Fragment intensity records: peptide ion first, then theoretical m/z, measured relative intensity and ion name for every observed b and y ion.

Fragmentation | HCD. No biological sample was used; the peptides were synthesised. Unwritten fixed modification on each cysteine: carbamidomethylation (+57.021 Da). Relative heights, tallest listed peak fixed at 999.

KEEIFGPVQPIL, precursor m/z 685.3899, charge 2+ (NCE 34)
132.102, 134 = y(1)
245.186, 348 = y(2)
258.145, 114 = b(2)
342.239, 999 = y(3)
352.684, 27 = b(6) 2+
387.187, 61 = b(3)
401.211, 151 = b(7) 2+
450.745, 63 = b(8) 2+
470.297, 33 = y(4)
500.271, 124 = b(4)
514.774, 29 = b(9) 2+
563.301, 78 = b(10) 2+
647.340, 136 = b(5)
704.361, 386 = b(6)
723.440, 39 = y(7)
801.414, 27 = b(7)
900.483, 224 = b(8)
1028.541, 516 = b(9)

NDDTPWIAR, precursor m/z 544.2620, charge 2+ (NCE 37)
175.119, 221 = y(1)
230.077, 268 = b(2)
246.156, 189 = y(2)
321.690, 147 = y(5) 2+
345.104, 106 = b(3)
359.240, 167 = y(3)
372.214, 10 = y(6) 2+
446.152, 35 = b(4)
545.319, 213 = y(4)
642.372, 999 = y(5)
743.420, 284 = y(6)
858.447, 248 = y(7)
973.474, 67 = y(8)

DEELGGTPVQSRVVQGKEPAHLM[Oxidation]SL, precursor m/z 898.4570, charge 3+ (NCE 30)
110.071, 13 = imm(H)
245.077, 800 = b(2)
366.169, 44 = y(3)
374.119, 999 = b(3)
479.253, 35 = y(4)
487.203, 90 = b(4)
544.225, 47 = b(5)
601.246, 16 = b(6)
616.312, 76 = y(5)
702.294, 64 = b(7)
784.402, 199 = y(7)
790.932, 15 = y(14) 2+
834.448, 48 = y(15) 2+
898.478, 280 = y(16) 2+
913.445, 39 = y(8)
948.012, 42 = y(17) 2+
955.484, 34 = b(18) 2+
996.538, 614 = y(18) 2+
1039.529, 21 = b(20) 2+
1041.540, 23 = y(9)
1047.062, 72 = y(19) 2+
1075.573, 164 = y(20) 2+
1098.561, 67 = y(10)
1104.084, 758 = y(21) 2+
1160.626, 197 = y(22) 2+
1164.601, 21 = b(22) 2+
1225.147, 46 = y(23) 2+
1226.620, 29 = y(11)
1424.757, 25 = y(13)

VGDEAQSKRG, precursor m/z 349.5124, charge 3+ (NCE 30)
157.097, 448 = b(2)
323.685, 339 = y(6) 2+
360.235, 251 = y(3)
388.206, 428 = y(7) 2+
447.267, 921 = y(4)
474.231, 585 = y(9) 2+
575.326, 999 = y(5)
646.363, 806 = y(6)
775.406, 265 = y(7)

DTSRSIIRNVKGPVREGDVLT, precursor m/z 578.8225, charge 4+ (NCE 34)
120.066, 123 = y(1)
217.082, 2 = b(2)
233.150, 17 = y(2)
395.209, 3 = y(7) 2+
460.215, 2 = b(4)
465.262, 9 = b(8) 2+
522.283, 8 = b(9) 2+
560.660, 5 = b(15) 3+
571.817, 5 = b(10) 2+
603.674, 3 = b(16) 3+
622.682, 55 = b(17) 3+
635.865, 13 = b(11) 2+
661.024, 999 = b(18) 3+
664.376, 4 = b(12) 2+
694.047, 252 = b(19) 3+
699.403, 2 = y(19) 3+
731.741, 141 = b(20) 3+
762.436, 2 = b(14) 2+
1040.567, 2 = b(19) 2+

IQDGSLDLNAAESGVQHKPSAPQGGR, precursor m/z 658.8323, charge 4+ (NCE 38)
175.119, 173 = y(1)
242.150, 133 = b(2)
257.640, 31 = y(5) 2+
289.162, 35 = y(3)
357.177, 77 = b(3)
417.220, 26 = y(4)
440.237, 26 = y(13) 3+
501.230, 40 = b(5)
514.273, 206 = y(5)
517.778, 36 = y(10) 2+
585.310, 31 = y(6)
631.342, 32 = y(12) 2+
672.342, 54 = y(7)
703.368, 204 = y(14) 2+
729.341, 181 = b(7)
739.370, 44 = b(22) 3+
759.384, 84 = y(23) 3+
767.890, 148 = y(15) 2+
769.395, 999 = y(8)
803.408, 191 = y(16) 2+
838.927, 101 = y(17) 2+
842.425, 35 = b(8)
895.948, 81 = y(18) 2+
897.490, 180 = y(9)
1034.549, 146 = y(10)
1162.608, 43 = y(11)

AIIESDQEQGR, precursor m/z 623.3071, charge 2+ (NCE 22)
175.119, 15 = y(1)
185.128, 421 = b(2)
232.140, 107 = y(2)
298.213, 263 = b(3)
360.199, 72 = y(3)
410.183, 10 = y(7) 2+
427.255, 165 = b(4)
474.704, 34 = y(8) 2+
489.242, 81 = y(4)
514.287, 43 = b(5)
531.247, 999 = y(9) 2+
587.789, 37 = y(10) 2+
617.300, 73 = y(5)
629.314, 25 = b(6)
732.327, 129 = y(6)
757.373, 25 = b(7)
819.359, 459 = y(7)
886.415, 26 = b(8)
948.402, 445 = y(8)
1014.474, 27 = b(9)
1061.486, 274 = y(9)
1071.495, 6 = b(10)

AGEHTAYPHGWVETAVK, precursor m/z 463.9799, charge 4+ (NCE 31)
129.066, 120 = b(2)
147.113, 707 = y(1)
209.637, 57 = y(4) 2+
246.181, 444 = y(2)
258.108, 48 = b(3)
317.218, 290 = y(3)
395.167, 83 = b(4)
403.181, 74 = b(11) 3+
418.266, 821 = y(4)
482.717, 176 = b(9) 2+
496.215, 104 = b(5)
511.228, 646 = b(10) 2+
513.772, 150 = y(9) 2+
532.604, 408 = y(14) 3+
547.309, 368 = y(5)
562.298, 281 = y(10) 2+
567.252, 115 = b(6)
575.618, 67 = y(15) 3+
594.625, 999 = y(16) 3+
604.268, 677 = b(11) 2+
643.830, 102 = y(11) 2+
646.377, 199 = y(6)
653.802, 507 = b(12) 2+
679.349, 115 = y(12) 2+
718.323, 166 = b(13) 2+
729.872, 198 = y(13) 2+
730.315, 175 = b(7)
768.847, 85 = b(14) 2+
832.456, 106 = y(7)
889.478, 305 = y(8)
1123.589, 34 = y(10)

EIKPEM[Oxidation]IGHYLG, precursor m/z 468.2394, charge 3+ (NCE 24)
189.123, 250 = y(2)
243.134, 65 = b(2)
330.179, 130 = y(6) 2+
352.187, 176 = y(3)
403.697, 169 = y(7) 2+
489.246, 85 = y(4)
516.745, 62 = y(9) 2+
526.266, 120 = b(9) 2+
546.267, 970 = y(5)
580.792, 746 = y(10) 2+
607.797, 74 = b(10) 2+
637.334, 101 = y(11) 2+
659.351, 999 = y(6)
806.387, 68 = y(7)

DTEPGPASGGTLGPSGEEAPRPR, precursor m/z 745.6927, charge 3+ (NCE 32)
175.119, 9 = y(1)
217.082, 75 = b(2)
272.172, 37 = y(2)
298.685, 35 = y(5) 2+
346.124, 21 = b(3)
363.206, 28 = y(6) 2+
525.326, 28 = y(4)
548.281, 67 = y(10) 2+
576.791, 185 = y(11) 2+
596.363, 52 = y(5)
633.333, 97 = y(12) 2+
683.857, 61 = y(13) 2+
712.368, 131 = y(14) 2+
725.405, 26 = y(6)
740.879, 401 = y(15) 2+
784.395, 563 = y(16) 2+
819.913, 214 = y(17) 2+
868.440, 342 = y(18) 2+
896.950, 422 = y(19) 2+
945.477, 999 = y(20) 2+
1009.998, 26 = y(21) 2+
1095.554, 19 = y(10)
1152.576, 11 = y(11)

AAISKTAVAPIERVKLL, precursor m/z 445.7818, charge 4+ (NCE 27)
132.102, 282 = y(1)
143.081, 254 = b(2)
245.186, 103 = y(2)
323.215, 56 = y(8) 3+
343.198, 59 = b(4)
373.281, 16 = y(3)
435.792, 21 = y(7) 2+
471.293, 36 = b(5)
479.977, 228 = y(13) 3+
484.319, 595 = y(8) 2+
508.987, 421 = y(14) 3+
519.837, 388 = y(9) 2+
546.682, 999 = y(15) 3+
569.371, 155 = y(10) 2+
570.361, 605 = y(16) 3+
572.340, 40 = b(6)
604.890, 219 = y(11) 2+
643.377, 68 = b(7)
655.414, 475 = y(12) 2+
719.461, 103 = y(13) 2+
742.446, 58 = b(8)
757.493, 58 = y(6)
762.977, 167 = y(14) 2+
870.577, 42 = y(7)
967.630, 196 = y(8)
1038.667, 69 = y(9)

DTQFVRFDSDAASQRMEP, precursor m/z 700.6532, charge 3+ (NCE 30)
116.071, 999 = y(1)
217.082, 139 = b(2)
345.140, 55 = b(3)
492.209, 59 = b(4)
606.270, 102 = b(10) 2+
660.313, 108 = y(5)
747.345, 507 = y(6)
755.341, 101 = y(13) 2+
804.875, 93 = y(14) 2+
818.383, 261 = y(7)
862.903, 87 = b(15) 2+
878.410, 395 = y(15) 2+
889.420, 96 = y(8)
928.423, 82 = b(16) 2+
942.439, 195 = y(16) 2+
992.945, 599 = b(17) 2+
1091.479, 247 = y(10)
1211.533, 170 = b(10)
1282.570, 113 = b(11)